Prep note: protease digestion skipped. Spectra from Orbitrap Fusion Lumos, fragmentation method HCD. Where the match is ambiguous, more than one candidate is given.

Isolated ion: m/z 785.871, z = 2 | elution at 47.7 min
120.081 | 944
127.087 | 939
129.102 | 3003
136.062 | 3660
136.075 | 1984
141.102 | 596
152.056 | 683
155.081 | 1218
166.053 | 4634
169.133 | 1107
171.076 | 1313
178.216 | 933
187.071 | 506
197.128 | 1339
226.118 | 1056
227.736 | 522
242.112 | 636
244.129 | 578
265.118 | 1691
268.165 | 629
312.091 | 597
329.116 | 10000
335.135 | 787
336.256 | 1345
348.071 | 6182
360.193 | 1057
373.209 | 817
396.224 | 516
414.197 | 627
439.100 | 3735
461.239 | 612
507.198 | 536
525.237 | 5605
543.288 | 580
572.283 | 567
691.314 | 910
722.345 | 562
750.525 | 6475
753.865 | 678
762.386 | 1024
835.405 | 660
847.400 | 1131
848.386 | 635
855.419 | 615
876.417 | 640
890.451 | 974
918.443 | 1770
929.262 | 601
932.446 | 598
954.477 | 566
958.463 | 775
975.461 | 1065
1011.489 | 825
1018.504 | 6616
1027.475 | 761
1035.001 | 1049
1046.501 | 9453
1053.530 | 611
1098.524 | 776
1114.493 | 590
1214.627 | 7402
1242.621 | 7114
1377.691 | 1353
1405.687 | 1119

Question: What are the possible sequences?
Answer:
1) GNYAERVGAGAPVYM[+15.9949] (very strong)

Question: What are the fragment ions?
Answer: Imm-Y = 136.08, y1 = 166.05, internal GAP = 226.12, y2-CH4SO = 265.12, internal APV = 268.17, y2 = 329.12, b3 = 335.14, internal PVY = 360.19, y4-CH4SO = 461.24, y4 = 525.24, b12++ = 572.28, b6 = 691.31, parent-CH4SO++ = 753.87, b8 = 847.40, a9 = 890.45, b9 = 918.44, b10 = 975.46, a11 = 1018.50, b11 = 1046.50, a13 = 1214.63, b13 = 1242.62, a14 = 1377.69, b14 = 1405.69

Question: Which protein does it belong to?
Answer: Histone H2A type 2-A (H2AC18, Q6FI13), residues 38 to 52 (not unique: other genes encoding it, 1).

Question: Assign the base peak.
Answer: Ion y2 is the peak at m/z 329.116: the last 2 residues (YM), charge 1+.

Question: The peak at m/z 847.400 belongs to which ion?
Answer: Assignment for m/z 847.400: b8, i.e. the first 8 residues (GNYAERVG), charge 1+.